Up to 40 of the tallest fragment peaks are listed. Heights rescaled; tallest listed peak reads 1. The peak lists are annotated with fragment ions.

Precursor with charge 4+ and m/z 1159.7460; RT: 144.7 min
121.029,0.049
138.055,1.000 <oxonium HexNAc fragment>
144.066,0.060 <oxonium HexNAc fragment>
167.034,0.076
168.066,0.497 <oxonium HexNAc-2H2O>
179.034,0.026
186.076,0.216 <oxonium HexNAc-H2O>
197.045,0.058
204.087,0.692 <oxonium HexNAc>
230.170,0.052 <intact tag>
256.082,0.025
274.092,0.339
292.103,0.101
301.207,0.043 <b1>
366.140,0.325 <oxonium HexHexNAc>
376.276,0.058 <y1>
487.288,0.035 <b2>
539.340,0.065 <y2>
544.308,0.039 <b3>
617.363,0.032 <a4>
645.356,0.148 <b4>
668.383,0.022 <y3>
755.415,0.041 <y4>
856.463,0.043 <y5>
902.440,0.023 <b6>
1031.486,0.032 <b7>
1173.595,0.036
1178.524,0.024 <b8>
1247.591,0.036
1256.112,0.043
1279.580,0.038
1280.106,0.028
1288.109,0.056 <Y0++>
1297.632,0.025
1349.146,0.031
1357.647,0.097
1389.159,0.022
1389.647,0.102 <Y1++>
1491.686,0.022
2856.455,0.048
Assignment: (tmt)-AWGTPC(cam)EM(ox)C(cam)PAVNTSEYK(tmt), glycosylated (about 2061 Da of glycan, composition uncertain)
Estimated probability: 0.90
Measured neutral mass: 4634.955 Da

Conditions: Sample source (organism): Homo sapiens. The sample: material: lung tissue; clinical group: never-smoker lung adenocarcinoma without EGFR or ALK alteration; extract: tryptic peptides, high-pH reversed-phase fraction, global proteome; fraction: 7. The digesting enzyme was trypsin. Mass spectrometer: Q Exactive. Fragmentation method: HCD.